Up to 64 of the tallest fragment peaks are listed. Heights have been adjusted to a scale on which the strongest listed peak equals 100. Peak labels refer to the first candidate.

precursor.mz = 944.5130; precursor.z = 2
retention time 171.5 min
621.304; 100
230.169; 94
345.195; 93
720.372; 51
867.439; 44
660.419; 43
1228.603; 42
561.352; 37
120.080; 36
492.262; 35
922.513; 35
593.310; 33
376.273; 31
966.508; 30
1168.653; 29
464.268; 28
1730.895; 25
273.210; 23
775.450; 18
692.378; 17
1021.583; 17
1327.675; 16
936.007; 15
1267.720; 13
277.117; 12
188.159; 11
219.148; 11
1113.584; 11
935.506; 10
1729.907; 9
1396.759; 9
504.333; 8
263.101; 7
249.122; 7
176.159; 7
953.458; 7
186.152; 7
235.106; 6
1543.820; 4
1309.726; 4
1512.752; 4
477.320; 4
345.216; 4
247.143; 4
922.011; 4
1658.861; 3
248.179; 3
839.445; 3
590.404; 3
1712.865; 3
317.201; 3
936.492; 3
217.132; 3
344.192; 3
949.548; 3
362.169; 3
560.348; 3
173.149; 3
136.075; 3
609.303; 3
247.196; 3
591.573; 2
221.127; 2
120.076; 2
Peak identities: 376.273: y1, 504.333: y2, 561.352: y3, 660.419: y4, 775.450: y5, 922.513: y6, 1021.583: y7, 1168.653: y8, 1267.720: y9, 1396.759: y10, 1543.820: y11, 345.195: b1, 492.262: b2, 621.304: b3, 720.372: b4, 867.439: b5, 966.508: b6, 1113.584: b7, 1228.603: b8, 1327.675: b9, 1512.752: b11, 317.201: a1, 464.268: a2, 593.310: a3, 692.378: a4, 839.445: a5, 935.506: prec-H2O(2+), 936.007: prec-NH3(2+), 219.148: internal VF-CO, 235.106: internal FD-CO, 247.143: internal VF, 249.122: internal FE-CO, 263.101: internal FD, 277.117: internal FE, 362.169: internal VFD, 120.080: F immonium, 230.169: cleaved tag
Suggested sequence: [TMT6plex]-DFEVFVFDVGQK[TMT6plex] [confident, 99%]
Chemical formula: C84[13C]8H136N16[15N]2O24 | Calculated monoisotopic mass: 1887.0184 Da | Backbone bonds with an ion: 11 of 11 | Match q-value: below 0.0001 | Precursor neutral mass: 1887.011 Da | Order taken from the database: none

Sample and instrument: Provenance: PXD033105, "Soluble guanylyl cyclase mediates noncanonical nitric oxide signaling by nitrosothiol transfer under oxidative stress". The study covers Mus musculus and Rattus norvegicus. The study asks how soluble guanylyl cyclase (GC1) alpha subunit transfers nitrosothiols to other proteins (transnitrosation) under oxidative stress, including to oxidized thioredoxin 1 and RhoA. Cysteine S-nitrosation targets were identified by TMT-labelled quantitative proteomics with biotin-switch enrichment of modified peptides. Proteins were cut into peptides with trypsin. Instrument = Q Exactive HF.